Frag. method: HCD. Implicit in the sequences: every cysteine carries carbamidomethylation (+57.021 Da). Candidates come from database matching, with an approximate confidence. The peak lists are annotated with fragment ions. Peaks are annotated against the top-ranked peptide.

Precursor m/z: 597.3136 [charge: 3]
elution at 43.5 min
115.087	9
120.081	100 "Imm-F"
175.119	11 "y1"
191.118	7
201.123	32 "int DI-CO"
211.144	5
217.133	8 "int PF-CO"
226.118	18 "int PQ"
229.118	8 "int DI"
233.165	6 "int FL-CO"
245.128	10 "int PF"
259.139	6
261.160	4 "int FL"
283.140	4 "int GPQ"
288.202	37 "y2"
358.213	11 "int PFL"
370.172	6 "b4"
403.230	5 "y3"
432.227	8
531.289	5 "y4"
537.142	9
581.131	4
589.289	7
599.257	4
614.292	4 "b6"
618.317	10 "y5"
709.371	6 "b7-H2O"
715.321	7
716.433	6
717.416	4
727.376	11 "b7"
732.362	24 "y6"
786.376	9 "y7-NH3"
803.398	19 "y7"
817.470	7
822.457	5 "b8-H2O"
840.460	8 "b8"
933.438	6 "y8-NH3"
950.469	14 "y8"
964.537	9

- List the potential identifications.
  SGPQPFLLFANSQDIR - 99%